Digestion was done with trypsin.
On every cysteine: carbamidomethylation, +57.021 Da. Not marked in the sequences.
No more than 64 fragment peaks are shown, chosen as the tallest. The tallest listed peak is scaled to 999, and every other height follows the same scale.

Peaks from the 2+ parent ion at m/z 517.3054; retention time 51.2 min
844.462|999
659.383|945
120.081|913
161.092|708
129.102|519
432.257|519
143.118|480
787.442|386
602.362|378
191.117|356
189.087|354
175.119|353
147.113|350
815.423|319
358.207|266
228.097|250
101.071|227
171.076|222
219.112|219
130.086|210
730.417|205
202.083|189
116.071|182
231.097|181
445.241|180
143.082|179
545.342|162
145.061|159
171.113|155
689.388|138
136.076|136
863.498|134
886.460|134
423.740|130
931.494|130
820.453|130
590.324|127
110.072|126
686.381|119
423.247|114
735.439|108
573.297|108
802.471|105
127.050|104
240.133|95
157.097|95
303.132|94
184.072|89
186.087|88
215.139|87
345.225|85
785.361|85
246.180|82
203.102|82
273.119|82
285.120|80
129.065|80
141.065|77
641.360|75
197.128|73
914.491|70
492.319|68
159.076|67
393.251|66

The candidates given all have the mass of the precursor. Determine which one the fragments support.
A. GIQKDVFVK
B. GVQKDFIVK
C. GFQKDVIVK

Answer: A, GIQKDVFVK. A count of matched b and y ions gives 9 for A, 3 for B and 2 for C.

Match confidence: 99%
Peak annotations: 101.071 [Imm-Q] | 120.081 [Imm-F] | 129.102 [y1-H2O] | 130.086 [y1-NH3] | 143.118 [a2] | 147.113 [y1] | 171.113 [b2] | 246.180 [y2] | 393.251 [y3] | 423.247 [y7-H2O(2+)] | 423.740 [y7-NH3(2+)] | 432.257 [y7(2+)] | 492.319 [y4] | 590.324 [y5-NH3] | 641.360 [b6] | 735.439 [y6] | 863.498 [y7]
Apparently also in the isolation window: TSGGAGGLGSLR (2+), giving 175.119 [y1] | 189.087 [b2] | 303.132 [b4] | 545.342 [y5] | 602.362 [y6] | 659.383 [y7] | 730.417 [y8] | 787.442 [y9] | 844.462 [y10] | 931.494 [y11]